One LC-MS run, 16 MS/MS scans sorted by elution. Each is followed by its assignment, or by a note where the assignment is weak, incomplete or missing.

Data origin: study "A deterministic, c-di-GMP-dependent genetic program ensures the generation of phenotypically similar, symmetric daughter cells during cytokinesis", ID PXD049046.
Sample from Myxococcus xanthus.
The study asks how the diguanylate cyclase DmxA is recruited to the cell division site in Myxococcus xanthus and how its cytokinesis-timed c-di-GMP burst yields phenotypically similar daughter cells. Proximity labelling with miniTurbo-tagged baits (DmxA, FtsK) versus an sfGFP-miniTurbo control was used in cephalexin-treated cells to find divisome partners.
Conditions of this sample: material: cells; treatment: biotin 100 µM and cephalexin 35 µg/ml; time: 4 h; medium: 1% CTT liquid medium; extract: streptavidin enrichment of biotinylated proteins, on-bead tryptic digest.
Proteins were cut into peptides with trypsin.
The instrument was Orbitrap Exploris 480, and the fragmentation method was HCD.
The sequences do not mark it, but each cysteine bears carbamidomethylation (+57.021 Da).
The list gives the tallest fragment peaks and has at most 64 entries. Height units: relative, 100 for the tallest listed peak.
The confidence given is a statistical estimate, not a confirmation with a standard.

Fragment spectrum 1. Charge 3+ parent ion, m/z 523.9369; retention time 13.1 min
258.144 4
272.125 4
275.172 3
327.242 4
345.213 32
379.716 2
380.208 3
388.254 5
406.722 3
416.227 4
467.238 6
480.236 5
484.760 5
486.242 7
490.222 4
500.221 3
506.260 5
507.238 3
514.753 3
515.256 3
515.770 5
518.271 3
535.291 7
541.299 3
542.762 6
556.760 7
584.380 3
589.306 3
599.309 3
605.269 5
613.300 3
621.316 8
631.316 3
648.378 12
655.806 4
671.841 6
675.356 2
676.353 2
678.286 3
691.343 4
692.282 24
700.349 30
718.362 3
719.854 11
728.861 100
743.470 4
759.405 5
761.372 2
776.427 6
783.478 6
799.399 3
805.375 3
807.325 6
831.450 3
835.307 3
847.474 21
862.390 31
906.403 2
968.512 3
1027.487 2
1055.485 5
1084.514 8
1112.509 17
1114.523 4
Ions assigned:
728.861 y13 2+
345.213 y3
700.349 y12 2+
1112.509 b10
719.854 y13-H2O 2+
621.316 y10 2+
1084.514 a10
556.760 b10 2+
486.242 y13 3+
671.841 y11 2+
467.238 y12 3+
484.760 y8 2+
691.343 y12-H2O 2+
416.227 y7 2+
541.299 y9 2+
831.450 y7
613.300 b11 2+
968.512 y8
675.356 y6
Proposed sequence: LGGTCLHRGCIPTK
P(correct): 99%
Mods: only the fixed ones
Calculated mass: 1568.7916 Da
Matched intensity: 52%
Cleavages seen: 10 of 13
Order taken from the database: G9-C10, P12-K14
Further peaks fit a co-eluting peptide: AEAQLM[Oxidation]LQK/2 at m/z 524.28, with b3 272.125, y2 275.172, y3 388.254, y4 535.291, y5 648.378, y7 847.474

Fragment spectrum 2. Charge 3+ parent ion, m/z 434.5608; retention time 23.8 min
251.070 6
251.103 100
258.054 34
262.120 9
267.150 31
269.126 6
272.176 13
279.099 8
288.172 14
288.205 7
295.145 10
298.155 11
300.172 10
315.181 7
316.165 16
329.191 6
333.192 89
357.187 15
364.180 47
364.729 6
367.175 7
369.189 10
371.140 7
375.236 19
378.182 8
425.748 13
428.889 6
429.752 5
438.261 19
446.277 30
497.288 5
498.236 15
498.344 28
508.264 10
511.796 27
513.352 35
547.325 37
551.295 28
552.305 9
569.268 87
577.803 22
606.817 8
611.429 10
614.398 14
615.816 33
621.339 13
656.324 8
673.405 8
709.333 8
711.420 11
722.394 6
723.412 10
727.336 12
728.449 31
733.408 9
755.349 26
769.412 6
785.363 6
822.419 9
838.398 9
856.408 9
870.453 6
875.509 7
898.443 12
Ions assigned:
333.192 y2
569.268 b5
547.325 y4
615.816 y9 2+
446.277 y3
551.295 y8 2+
755.349 b6
316.165 y2-NH3
357.187 b3
369.189 internal RPD
733.408 y5
856.408 b7
838.398 b7-H2O
378.182 b6 2+
606.817 y9-H2O 2+
315.181 y2-H2O
428.889 precursor-NH3 3+
329.191 a3
Proposed sequence: AERPDWTIWK
P(correct): 99%
Mods: none
Calculated mass: 1300.6564 Da
Matched intensity: 38%
Cleavages seen: 7 of 9
Source protein: Histidine phosphatase (BHS09_30370, A0AAE6G4S1)
Taxon: Myxococcus xanthus
Order taken from the database: P4-D5, W9-K10

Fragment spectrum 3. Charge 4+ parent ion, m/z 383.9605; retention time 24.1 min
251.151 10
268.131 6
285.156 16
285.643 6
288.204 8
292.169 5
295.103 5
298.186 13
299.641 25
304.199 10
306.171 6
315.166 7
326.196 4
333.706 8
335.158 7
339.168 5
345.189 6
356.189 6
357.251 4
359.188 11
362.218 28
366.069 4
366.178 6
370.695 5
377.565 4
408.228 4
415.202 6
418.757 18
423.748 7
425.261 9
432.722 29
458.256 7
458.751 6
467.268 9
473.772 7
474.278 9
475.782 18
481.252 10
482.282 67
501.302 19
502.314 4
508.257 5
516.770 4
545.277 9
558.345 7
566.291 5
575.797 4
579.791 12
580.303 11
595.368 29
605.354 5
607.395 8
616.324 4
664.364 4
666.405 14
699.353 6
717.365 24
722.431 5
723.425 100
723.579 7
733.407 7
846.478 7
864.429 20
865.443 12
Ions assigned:
432.722 b7 2+
717.365 b6
864.429 b7
501.302 y5
579.791 b11-H2O 2+
359.188 b6 2+
580.303 b5
251.151 y5 2+
481.252 b8 2+
545.277 b10 2+
699.353 b6-H2O
366.178 internal DLH
357.251 y3
326.196 y7-H2O 2+
516.770 b9 2+
Proposed sequence: TDLHLHFPAGSIPK
P(correct): 99%
Mods: none
Calculated mass: 1531.8147 Da
Matched intensity: 24%
Cleavages seen: 7 of 13
Order taken from the database: T1-L5, I12-K14

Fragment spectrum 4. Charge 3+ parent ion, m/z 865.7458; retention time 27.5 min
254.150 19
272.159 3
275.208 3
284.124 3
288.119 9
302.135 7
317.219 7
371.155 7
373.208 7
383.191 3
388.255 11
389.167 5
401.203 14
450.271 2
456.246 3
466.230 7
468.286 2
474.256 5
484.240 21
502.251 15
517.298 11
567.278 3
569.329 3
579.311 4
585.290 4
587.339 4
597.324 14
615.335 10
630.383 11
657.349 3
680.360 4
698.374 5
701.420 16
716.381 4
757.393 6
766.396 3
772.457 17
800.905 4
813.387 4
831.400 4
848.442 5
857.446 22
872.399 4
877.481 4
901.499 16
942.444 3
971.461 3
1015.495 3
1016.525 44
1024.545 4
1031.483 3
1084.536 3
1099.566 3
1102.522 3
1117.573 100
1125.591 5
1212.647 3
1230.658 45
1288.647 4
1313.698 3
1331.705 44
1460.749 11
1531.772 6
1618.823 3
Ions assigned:
288.119 b3
373.208 y3-NH3
474.256 y4-NH3
1125.591 y9
1024.545 y8
587.339 y5-NH3
680.360 y11 2+
877.481 y7
1288.647 y10
275.208 y2
1015.495 y18 2+
Proposed sequence: GTEDYSKTPEGAAYTFSWLTDKK
P(correct): 90%
Mods: none
Calculated mass: 2594.2177 Da
Matched intensity: 8%
Cleavages seen: 8 of 22
Order taken from the database: G1-E3, D4-Y5, S6-A12, S17-D21
Further peaks fit a co-eluting peptide: LSAETLTDEAALEAAVK/2 at m/z 866.45, with b3 272.159, y3 317.219, y4 388.255, b4 401.203, b5 502.251, y5 517.298, b6 615.335, y6 630.383, y7 701.420, b7 716.381, y8 772.457, y9 901.499, y10 1016.525, b10 1031.483, b11 1102.522, y11 1117.573, y12 1230.658, y13 1331.705, y14 1460.749, y16 1618.823

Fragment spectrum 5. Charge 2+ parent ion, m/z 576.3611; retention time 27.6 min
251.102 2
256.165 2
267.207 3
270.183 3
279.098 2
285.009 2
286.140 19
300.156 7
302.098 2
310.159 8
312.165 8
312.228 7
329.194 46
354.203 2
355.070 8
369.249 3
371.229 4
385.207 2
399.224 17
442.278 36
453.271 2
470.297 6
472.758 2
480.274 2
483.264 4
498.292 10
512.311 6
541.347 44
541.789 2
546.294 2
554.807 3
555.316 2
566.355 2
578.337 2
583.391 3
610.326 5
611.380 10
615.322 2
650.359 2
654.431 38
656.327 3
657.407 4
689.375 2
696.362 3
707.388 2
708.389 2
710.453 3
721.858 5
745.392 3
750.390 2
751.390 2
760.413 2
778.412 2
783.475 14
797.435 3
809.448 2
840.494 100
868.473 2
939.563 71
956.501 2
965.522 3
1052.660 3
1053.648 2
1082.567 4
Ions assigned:
840.494 y8
939.563 y9
329.194 y3
541.347 y5
654.431 y6
442.278 y4
286.140 internal VGE
399.224 internal LVGE
783.475 y7
498.292 b5
611.380 b6
312.165 y3-NH3
300.156 internal GEL
312.228 b3
470.297 a5
270.183 internal LVG
369.249 b4
Proposed sequence: VLVGELVIPGR
P(correct): 99%
Mods: none
Calculated mass: 1150.7074 Da
Matched intensity: 76%
Cleavages seen: 7 of 10
Order taken from the database: V1-L2, P9-R11

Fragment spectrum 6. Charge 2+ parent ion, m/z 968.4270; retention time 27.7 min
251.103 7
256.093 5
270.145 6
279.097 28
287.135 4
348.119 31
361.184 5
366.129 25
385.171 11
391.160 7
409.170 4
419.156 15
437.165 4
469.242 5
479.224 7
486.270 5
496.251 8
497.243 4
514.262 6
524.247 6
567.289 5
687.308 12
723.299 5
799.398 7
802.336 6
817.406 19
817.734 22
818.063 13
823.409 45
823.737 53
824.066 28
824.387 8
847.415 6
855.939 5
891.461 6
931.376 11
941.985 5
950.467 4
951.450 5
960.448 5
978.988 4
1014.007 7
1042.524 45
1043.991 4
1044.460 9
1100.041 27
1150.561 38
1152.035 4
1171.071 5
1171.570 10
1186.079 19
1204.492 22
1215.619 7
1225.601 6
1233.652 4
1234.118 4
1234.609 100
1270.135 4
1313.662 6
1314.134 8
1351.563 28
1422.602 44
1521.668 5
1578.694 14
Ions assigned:
1422.602 y11
1351.563 y10
1204.492 y9
1578.694 y13
687.308 y5
931.376 y7
1044.460 y8
496.251 b6-H2O
802.336 y6
514.262 b6
524.247 y4
361.184 y3
567.289 b7-H2O
1521.668 y12
486.270 a6
287.135 internal TGQ
Proposed sequence: ATGQGVAFCIEDYYADR
P(correct): 99%
Mods: only the fixed ones
Calculated mass: 1934.8469 Da
Matched intensity: 22%
Cleavages seen: 11 of 16
Order taken from the database: A1-Q4, A15-R17

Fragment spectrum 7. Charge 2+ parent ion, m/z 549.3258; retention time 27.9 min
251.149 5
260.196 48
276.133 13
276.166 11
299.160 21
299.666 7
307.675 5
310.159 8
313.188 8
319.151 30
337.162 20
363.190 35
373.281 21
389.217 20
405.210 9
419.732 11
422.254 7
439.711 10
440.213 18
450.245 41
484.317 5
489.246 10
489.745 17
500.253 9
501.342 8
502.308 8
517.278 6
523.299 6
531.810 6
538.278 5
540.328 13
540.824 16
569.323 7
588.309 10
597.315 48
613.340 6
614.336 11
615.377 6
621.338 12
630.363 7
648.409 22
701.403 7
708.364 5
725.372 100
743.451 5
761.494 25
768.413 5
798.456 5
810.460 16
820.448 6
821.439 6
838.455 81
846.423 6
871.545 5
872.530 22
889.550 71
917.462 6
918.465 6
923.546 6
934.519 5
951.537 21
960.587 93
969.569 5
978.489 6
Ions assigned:
725.372 b6
960.587 y8
838.455 b7
889.550 y7
260.196 y2
597.315 b5
450.245 b4
363.190 b6 2+
319.151 b3-H2O
761.494 y6
872.530 y7-NH3
648.409 y5
373.281 y3
951.537 b8
299.160 b5 2+
337.162 b3
389.217 internal QLF
810.460 a7
276.133 internal FQ
419.732 b7 2+
313.188 internal AQL
501.342 y4
569.323 a5
422.254 a4
923.546 a8
820.448 b7-H2O
517.278 internal QLFQ
934.519 b8-NH3
484.317 y4-NH3
Proposed sequence: HAQLFQLLK
P(correct): 99%
Mods: none
Calculated mass: 1096.6393 Da
Matched intensity: 74%
Cleavages seen: 8 of 8
Source protein: Uncharacterized protein (MXAN_7134, Q1CWH6)
Taxon: Myxococcus xanthus
Order taken from the database: none

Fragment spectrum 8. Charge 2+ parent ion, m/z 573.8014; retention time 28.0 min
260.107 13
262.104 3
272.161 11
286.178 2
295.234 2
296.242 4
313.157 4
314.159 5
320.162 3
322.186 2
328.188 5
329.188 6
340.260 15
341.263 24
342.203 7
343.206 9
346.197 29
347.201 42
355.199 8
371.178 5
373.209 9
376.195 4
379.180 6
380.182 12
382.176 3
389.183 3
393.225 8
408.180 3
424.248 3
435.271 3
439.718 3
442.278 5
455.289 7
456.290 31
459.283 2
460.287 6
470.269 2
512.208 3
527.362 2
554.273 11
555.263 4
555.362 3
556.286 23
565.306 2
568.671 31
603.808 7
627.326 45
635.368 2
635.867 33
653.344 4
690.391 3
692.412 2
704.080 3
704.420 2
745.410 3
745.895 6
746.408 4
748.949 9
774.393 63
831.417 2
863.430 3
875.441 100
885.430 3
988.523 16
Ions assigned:
875.441 y7
774.393 y6
627.326 y5
556.286 y4
988.523 y8
272.161 b3
373.209 b4
393.225 y3
355.199 b4-H2O
376.195 y3-NH3
320.162 internal TFA
382.176 internal FAY
286.178 internal AIT
Proposed sequence: SAITFAYFAR
P(correct): 99%
Mods: none
Calculated mass: 1145.5869 Da
Matched intensity: 42%
Cleavages seen: 6 of 9
Source protein: Aldolase (HNV28_12545, A0A7Y4IH28)
Taxon: Myxococcus xanthus
Order taken from the database: S1-A2, F8-R10

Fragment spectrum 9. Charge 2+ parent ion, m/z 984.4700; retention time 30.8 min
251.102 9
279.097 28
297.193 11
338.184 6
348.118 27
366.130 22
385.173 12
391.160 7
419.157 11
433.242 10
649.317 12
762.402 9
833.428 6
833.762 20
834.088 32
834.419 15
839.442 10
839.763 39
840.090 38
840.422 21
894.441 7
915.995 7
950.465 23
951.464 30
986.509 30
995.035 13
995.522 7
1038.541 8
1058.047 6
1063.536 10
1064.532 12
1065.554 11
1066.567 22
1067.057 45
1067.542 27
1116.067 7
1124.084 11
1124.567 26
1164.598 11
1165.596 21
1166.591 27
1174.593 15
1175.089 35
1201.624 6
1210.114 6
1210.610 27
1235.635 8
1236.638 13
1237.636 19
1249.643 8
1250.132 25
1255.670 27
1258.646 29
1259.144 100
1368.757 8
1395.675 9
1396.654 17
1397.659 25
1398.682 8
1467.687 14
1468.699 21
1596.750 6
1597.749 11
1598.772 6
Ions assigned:
950.465 y9
649.317 y6
1164.598 y11
433.242 y4
762.402 y7
1395.675 y13
1235.635 y12
Proposed sequence: ALGMEACATLGMLSESQAK
P(correct): 90%
Mods: only the fixed ones
Calculated mass: 1966.9162 Da
Matched intensity: 7%
Cleavages seen: 7 of 18
Source protein: Biotin synthase (bioB, Q1DCV9)
Taxon: Myxococcus xanthus
Order taken from the database: A1-A6, T9-L10, G11-M12, S14-E15, S16-K19

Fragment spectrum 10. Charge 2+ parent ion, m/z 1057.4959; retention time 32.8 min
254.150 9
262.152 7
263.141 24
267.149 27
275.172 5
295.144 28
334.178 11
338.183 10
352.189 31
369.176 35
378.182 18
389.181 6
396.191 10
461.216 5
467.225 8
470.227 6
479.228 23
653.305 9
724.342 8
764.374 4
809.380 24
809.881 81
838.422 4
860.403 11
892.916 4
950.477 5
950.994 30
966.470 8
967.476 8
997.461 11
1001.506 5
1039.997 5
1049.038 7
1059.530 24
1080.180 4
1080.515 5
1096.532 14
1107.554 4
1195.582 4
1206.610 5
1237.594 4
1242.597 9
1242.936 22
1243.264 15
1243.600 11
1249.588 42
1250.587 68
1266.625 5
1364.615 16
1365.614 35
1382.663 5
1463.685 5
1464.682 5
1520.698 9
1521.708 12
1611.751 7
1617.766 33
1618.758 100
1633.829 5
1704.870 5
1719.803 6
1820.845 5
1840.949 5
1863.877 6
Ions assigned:
1249.588 y10
369.176 internal PGVD
1617.766 y14
295.144 b2
267.149 a2
809.380 y14 2+
479.228 b4-H2O
378.182 b3-H2O
1364.615 y11
1521.708 y13 iso1
396.191 b3
338.183 y2
653.305 y4
1520.698 y13
254.150 internal PGV
967.476 y7 iso1
724.342 y5
467.225 y3
966.470 y7
1464.682 y12 iso1
1463.685 y12
Proposed sequence: FFTTPGVDPADELAWEYR
P(correct): 99%
Mods: none
Calculated mass: 2112.9793 Da
Matched intensity: 35%
Cleavages seen: 12 of 17
Order taken from the database: P9-D11, E12-L13, Y17-R18

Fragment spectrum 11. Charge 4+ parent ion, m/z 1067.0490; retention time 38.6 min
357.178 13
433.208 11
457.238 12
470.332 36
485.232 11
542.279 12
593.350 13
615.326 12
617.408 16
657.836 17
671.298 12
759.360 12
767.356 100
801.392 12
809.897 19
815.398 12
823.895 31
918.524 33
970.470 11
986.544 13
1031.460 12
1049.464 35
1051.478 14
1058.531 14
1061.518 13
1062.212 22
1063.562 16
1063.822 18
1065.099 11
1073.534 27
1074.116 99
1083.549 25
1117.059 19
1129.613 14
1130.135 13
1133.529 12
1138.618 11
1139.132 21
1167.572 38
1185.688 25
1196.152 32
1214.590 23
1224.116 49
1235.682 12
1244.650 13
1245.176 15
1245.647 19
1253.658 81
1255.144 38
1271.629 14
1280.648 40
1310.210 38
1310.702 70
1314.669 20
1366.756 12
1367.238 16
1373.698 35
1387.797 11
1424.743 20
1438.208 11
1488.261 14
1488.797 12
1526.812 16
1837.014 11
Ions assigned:
767.356 b15 2+
1074.116 y20 2+
1253.658 y23 2+
1310.702 y24 2+ iso1
1310.210 y24 2+
470.332 y4
1373.698 b39 3+
918.524 y17 2+
1196.152 y22 2+
823.895 b16 2+
1083.549 b11
1185.688 y11
1214.590 b12
617.408 y5
1051.478 b20-NH3 2+
1271.629 b13
1129.613 y21-H2O 2+
1244.650 y23-H2O 2+
593.350 y11 2+
1130.135 y21-NH3 2+
357.178 b4
1488.797 y27-H2O 2+
815.398 b16-NH3 2+
542.279 b11 2+
1366.756 y25 2+
671.298 b7
1065.099 y20-H2O 2+
1387.797 y13
1138.618 y21 2+
433.208 internal GFDL
485.232 b5
970.470 b10
Proposed sequence: LGDAQGEKGNLMGFDLIDDEPTLPLHTTTPAETAVFPIIK
P(correct): 90%
Mods: none
Calculated mass: 4264.1613 Da
Matched intensity: 58%
Cleavages seen: 19 of 39
Source protein: Lipoprotein (MXAN_0522, Q1DEY2)
Taxon: Myxococcus xanthus
Order taken from the database: L1-A4, G6-E7, K8-N10, F14-D15, P21-L23, P24-T27, P30-V35, P37-I39

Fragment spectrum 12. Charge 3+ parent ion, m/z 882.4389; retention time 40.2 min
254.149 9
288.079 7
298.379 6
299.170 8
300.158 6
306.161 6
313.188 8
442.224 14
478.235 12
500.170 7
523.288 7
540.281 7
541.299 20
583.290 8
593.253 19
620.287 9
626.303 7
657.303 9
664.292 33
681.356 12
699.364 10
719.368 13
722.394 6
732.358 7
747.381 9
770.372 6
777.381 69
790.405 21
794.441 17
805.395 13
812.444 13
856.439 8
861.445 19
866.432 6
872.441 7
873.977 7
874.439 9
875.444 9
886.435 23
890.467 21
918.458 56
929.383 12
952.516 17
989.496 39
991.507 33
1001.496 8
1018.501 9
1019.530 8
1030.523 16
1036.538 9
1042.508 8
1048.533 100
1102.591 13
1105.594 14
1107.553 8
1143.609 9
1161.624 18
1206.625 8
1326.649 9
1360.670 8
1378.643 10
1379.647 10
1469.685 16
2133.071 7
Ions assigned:
918.458 y8
989.496 y9
790.405 y6
861.445 y7
805.395 y15 2+
1102.591 y10
719.368 y5
1379.647 b15-H2O iso1
1378.643 b15-H2O
620.287 y4
1036.538 b11
299.170 internal AVQ
313.188 internal IAGA
732.358 y14-NH3 2+
300.158 internal LEG
306.161 y2
Proposed sequence: LGGTGTTTYALEGSSFIAGAAVQWMR
P(correct): 90%
Mods: none
Calculated mass: 2644.2955 Da
Matched intensity: 26%
Cleavages seen: 9 of 25
Source protein: Glycerol kinase (glpK, Q1CXI5)
Taxon: Myxococcus xanthus
Order taken from the database: L1-L11, E12-F16, Q23-W24, M25-R26

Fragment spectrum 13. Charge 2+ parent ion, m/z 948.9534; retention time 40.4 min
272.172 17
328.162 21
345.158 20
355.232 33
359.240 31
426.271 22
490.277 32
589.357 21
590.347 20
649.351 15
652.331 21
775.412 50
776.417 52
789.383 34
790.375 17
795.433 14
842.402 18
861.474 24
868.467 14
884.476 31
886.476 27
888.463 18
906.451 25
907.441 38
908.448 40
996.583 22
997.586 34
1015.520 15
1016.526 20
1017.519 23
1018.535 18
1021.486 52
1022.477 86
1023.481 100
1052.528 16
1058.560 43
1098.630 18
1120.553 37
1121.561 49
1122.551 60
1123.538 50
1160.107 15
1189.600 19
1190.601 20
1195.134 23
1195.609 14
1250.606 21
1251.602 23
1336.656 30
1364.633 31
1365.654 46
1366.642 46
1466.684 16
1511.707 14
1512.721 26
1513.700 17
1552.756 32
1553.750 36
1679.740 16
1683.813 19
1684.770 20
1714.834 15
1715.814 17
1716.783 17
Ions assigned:
1058.560 y10
1553.750 y14 iso1
789.383 y7
1552.756 y14
1336.656 y12
652.331 y6
1190.601 y11 iso1
345.158 b3
1189.600 y11
1683.813 y15
888.463 y8
842.402 y15 2+
1679.740 b15
Proposed sequence: NVMSEFMGLVHGVYDAK
P(correct): 90%
Mods: none
Calculated mass: 1895.8910 Da
Matched intensity: 18%
Cleavages seen: 9 of 16
Source protein: Homogentisate 1,2-dioxygenase (hmgA, Q1D8L9)
Taxon: Myxococcus xanthus
Order taken from the database: N1-V2, S4-E5, G8-L9, G12-D15, A16-K17
Further peaks fit a co-eluting peptide: LIQAQSTAAMLTTFNEVDMGEVMALR/3 at m/z 947.47, with b3 355.232, y3 359.240, b4 426.271, y4 490.277, y7 775.412, b9 884.476, y8 906.451, b10 1015.520, y10 1120.553

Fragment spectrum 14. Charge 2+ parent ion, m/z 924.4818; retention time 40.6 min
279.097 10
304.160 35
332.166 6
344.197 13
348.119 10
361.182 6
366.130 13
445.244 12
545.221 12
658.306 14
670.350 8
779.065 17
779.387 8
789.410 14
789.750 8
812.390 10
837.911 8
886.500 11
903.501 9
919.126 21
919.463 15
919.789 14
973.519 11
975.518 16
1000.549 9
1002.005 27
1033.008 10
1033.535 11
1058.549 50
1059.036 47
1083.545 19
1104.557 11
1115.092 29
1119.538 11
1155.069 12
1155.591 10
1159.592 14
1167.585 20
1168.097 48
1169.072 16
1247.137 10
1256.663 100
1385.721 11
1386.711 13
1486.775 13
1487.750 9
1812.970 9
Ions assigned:
1256.663 y11
1159.592 y10
1486.775 y13
344.197 b3-H2O
445.244 b4-H2O
973.519 y9
886.500 y8
1385.721 y12
1487.750 b13
361.182 y3
Proposed sequence: FTLTEPWSALLLDDAR
P(correct): 90%
Mods: none
Calculated mass: 1846.9465 Da
Matched intensity: 25%
Cleavages seen: 7 of 15
Source protein: 2OG-Fe dioxygenase family protein (HNV28_10325, A0A7Y4MQS3)
Taxon: Myxococcus xanthus
Order taken from the database: F1-L3, A9-D13, D14-R16

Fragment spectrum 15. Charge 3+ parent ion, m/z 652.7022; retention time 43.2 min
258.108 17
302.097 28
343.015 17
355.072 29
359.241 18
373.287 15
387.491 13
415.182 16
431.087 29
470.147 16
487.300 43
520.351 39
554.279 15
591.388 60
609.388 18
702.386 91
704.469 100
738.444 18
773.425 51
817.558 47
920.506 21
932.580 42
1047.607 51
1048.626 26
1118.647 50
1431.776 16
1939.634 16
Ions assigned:
704.469 b7-H2O
702.386 y7
591.388 b6-H2O
773.425 y8
487.300 y5
920.506 y9
359.241 y3
609.388 b6
Proposed sequence: IAPLITIAENFASQGAALR
P(correct): 90%
Mods: none
Calculated mass: 1955.0840 Da
Matched intensity: 45%
Cleavages seen: 6 of 18
Source protein: Fused isobutyryl-CoA mutase (icmF, A0A7Y4MQV6)
Taxon: Myxococcus xanthus
Order taken from the database: I1-T6, I7-N10, S13-Q14, G15-A16, A17-R19
Further peaks fit a co-eluting peptide: ADADDLIAFLLK/2 at m/z 652.86, with b3 258.108, y4 520.351, y7 817.558, y8 932.580, y9 1047.607, y10 1118.647

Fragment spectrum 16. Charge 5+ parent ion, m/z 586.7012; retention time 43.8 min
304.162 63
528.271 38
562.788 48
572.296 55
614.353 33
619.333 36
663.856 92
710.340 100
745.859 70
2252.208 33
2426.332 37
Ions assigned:
710.340 y13 2+
663.856 b12 2+
745.859 y14 2+
304.162 y2
562.788 b10-H2O 2+
528.271 b9 2+
619.333 b11-H2O 2+
Proposed sequence: REFMHLLGASLALAGATACSTRPVDER
P(correct): 60%